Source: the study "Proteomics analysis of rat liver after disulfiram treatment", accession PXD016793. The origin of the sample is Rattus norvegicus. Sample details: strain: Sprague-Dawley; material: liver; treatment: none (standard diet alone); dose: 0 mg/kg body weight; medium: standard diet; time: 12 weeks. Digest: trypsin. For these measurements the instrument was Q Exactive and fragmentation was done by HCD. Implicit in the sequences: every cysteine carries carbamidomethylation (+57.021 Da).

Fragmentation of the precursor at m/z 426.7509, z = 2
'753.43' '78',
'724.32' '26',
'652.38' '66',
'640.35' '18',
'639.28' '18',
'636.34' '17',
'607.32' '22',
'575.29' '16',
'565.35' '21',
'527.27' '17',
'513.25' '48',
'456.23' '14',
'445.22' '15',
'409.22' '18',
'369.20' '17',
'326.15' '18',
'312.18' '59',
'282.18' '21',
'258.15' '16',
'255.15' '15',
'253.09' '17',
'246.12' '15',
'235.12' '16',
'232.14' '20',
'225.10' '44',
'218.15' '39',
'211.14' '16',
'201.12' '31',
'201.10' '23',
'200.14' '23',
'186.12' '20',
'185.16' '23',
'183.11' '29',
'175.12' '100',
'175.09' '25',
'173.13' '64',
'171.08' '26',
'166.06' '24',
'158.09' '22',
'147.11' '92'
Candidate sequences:
- VTSHPLAK - 99%
Calculated mass: 851.4865 Da
Explained intensity: 40%
Cleavages seen: 5 of 7
From protein: Parkinson disease protein 7 homolog (Park7, O88767)
Location: 123-130
Order taken from the database: H4-L6
Ions assigned:
- 147.11: y1
- 753.43: y7
- 652.38: y6
- 173.13: a2
- 218.15: y2
- 201.12: b2
- 183.11: b2-H2O
- 200.14: y2-H2O
- 282.18: internal PLA
- 565.35: y5
- 326.15: internal TSH